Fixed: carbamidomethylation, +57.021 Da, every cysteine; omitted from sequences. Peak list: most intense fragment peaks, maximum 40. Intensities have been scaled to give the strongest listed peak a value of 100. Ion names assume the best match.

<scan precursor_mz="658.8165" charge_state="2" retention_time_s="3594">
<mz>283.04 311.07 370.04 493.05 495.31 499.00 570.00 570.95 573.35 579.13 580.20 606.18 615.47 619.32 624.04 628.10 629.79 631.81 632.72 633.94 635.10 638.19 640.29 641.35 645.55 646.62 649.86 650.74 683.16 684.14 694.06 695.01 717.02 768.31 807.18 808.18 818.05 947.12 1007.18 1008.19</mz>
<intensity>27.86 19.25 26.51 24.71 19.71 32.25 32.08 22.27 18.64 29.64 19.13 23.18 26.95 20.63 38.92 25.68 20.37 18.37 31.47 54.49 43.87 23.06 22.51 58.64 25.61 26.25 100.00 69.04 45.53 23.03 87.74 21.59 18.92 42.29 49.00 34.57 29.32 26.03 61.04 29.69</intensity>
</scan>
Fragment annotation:
| m/z | ion |
|---|---|
| 370.04 | b3 |
| 499.00 | b4 |
| 570.00 | b5 |
| 633.94 | y5 |
| 649.86 | precursor-H2O++ |
| 683.16 | b6 |
| 684.14 | b6 13C |
| 818.05 | y7 |
| 947.12 | y8 |
Top hit: (fo)-ELVEAIDEENK
Match confidence: 0.85
Chemical formula: C55H89N13O24
Precursor mass error: +3.1 ppm
Backbone bonds with an ion: 4 of 10
Precursor neutral mass: 1315.618 Da
Stretches of unproven order: E1-V3, D7-K11

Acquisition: Protease for the digest: trypsin. Fragmentation by CID. The fragment scans are low resolution (about ±0.5 m/z).